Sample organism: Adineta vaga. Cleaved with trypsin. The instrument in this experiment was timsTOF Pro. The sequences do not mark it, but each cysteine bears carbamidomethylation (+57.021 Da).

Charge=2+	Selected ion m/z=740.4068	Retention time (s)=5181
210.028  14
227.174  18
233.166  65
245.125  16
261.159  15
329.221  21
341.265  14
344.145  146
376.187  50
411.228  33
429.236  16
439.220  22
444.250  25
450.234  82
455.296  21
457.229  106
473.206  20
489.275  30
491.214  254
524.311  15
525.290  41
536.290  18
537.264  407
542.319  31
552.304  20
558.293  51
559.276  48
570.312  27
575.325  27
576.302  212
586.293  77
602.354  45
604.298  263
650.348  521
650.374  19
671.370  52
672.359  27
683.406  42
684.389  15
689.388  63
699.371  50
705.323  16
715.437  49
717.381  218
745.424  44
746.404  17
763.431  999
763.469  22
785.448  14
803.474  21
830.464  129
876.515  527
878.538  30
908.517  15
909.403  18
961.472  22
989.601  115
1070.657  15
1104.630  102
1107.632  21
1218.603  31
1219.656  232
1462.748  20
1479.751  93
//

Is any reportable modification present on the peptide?
The answer is no.

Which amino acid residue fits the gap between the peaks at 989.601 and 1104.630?
gap=115.029; residue=aspartate (D); residue mass=115.027

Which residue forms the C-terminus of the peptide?
Arginine (R).

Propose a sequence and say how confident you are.
FLDDLLLLSSTSR
Confidence: 0.99

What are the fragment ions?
{"227.17": "int LL", "233.17": "a2", "245.13": "y2-NH3", "261.16": "b2", "344.15": "int LDD", "376.19": "b3", "450.23": "y4", "457.23": "int LDDL", "473.21": "b4-H2O", "491.21": "b4", "537.26": "y5", "576.30": "a5", "586.29": "b5-H2O", "604.30": "b5", "650.35": "y6", "689.39": "a6", "699.37": "b6-H2O", "717.38": "b6", "745.42": "y7-H2O", "746.40": "y7-NH3", "763.43": "y7", "830.46": "b7", "876.52": "y8", "989.60": "y9", "1104.63": "y10", "1219.66": "y11"}

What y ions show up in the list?
y4, y5, y6, y7, y8, y9, y10 and y11.